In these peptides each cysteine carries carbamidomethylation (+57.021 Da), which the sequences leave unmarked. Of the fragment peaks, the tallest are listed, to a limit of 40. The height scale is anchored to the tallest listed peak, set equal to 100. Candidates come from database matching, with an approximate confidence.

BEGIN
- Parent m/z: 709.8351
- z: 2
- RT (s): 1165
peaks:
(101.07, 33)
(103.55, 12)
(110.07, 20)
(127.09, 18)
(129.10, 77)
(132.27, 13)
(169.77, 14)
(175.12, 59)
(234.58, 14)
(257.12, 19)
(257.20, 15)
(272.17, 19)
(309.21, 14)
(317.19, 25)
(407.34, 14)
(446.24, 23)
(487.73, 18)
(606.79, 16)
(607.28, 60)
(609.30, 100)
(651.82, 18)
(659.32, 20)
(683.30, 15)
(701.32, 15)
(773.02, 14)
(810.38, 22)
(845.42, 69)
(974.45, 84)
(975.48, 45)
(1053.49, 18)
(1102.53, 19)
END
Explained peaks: 609.30 = y5 | 974.45 = y8 | 845.42 = y7 | 607.28 = y10-NH3++ | 175.12 = y1 | 101.07 = Q immonium | 317.19 = y3 | 446.24 = y4 | 810.38 = b7 | 659.32 = y11++ | 110.07 = H immonium | 1102.53 = y9 | 257.12 = int(QQ) | 487.73 = y8++ | 606.79 = y10-H2O++ | 701.32 = p-NH3++
Interpretation: TSQQEHVYEAAR
Assignment confidence: 0.99
Also possible: none found
Mods: none
Calculated monoisotopic mass: 1417.6586 Da
Intensity explained: 65%
Bond coverage: 8 of 11
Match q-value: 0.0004
Source protein: V-set and immunoglobulin domain-containing protein 4 (VSIG4, Q9Y279)
Neutral mass: 1417.656 Da

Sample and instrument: The sample comes from Homo sapiens. Experimental condition: material: tumor tissue; clinical group: papillary craniopharyngioma. The enzyme used for digestion was trypsin. Run on Q Exactive Plus, fragmented with HCD.